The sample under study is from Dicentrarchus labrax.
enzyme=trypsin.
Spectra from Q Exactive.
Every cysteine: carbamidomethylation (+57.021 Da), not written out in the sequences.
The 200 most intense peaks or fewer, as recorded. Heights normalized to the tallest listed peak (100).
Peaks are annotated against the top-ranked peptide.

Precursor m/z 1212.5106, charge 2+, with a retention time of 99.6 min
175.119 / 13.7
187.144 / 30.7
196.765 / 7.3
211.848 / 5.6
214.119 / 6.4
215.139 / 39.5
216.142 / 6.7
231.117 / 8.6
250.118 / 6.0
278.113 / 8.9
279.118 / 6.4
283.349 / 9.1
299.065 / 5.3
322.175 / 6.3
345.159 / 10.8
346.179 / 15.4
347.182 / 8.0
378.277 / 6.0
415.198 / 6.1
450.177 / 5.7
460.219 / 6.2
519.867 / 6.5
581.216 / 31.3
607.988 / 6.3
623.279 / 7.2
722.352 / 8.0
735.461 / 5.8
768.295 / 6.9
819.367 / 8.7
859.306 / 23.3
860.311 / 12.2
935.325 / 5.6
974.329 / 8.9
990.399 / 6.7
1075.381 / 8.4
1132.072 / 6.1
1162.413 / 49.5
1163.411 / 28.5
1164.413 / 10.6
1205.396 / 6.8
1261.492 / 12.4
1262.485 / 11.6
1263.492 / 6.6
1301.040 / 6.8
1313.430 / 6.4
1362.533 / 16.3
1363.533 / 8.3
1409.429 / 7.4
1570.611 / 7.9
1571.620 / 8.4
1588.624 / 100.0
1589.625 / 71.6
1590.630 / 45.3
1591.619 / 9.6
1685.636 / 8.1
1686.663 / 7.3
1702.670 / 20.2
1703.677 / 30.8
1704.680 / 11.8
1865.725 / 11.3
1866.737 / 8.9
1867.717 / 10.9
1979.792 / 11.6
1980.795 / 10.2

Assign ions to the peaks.
175.12 -> y1; 450.18 -> y3; 581.22 -> y4; 859.31 -> y6; 974.33 -> y7; 1075.38 -> y8; 1162.41 -> y9; 1261.49 -> y10; 1362.53 -> y11; 1588.62 -> y13; 1702.67 -> y14; 1865.73 -> y15; 1979.79 -> y16; 990.40 -> y16^2; 215.14 -> b2; 346.18 -> b3; 722.35 -> b6; 1570.61 -> y13-H2O; 1685.64 -> y14-NH3; 819.37 -> b7-NH3; 187.14 -> a2; 214.12 -> internal VN; 231.12 -> internal MV; 250.12 -> internal NY-CO; 278.11 -> internal NY; 345.16 -> internal MVN; 216.14 -> b2 isotope; 347.18 -> b3 isotope; 860.31 -> y6 isotope; 1163.41 -> y9 isotope; 1164.41 -> y9 2nd isotope; 1262.49 -> y10 isotope; 1263.49 -> y10 2nd isotope; 1363.53 -> y11 isotope; 1571.62 -> y13-H2O isotope; 1589.63 -> y13 isotope; 1590.63 -> y13 2nd isotope; 1703.68 -> y14 isotope; 1704.68 -> y14 2nd isotope; 1866.74 -> y15 isotope; 1980.80 -> y16 isotope

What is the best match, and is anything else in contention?
TIMVNYNPETVSTDYDMCDR (99%)

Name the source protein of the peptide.
Multifunctional protein CAD (cad, A0A8C4HKD8), residues 979 to 998.

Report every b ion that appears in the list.
b2, b3 and b6.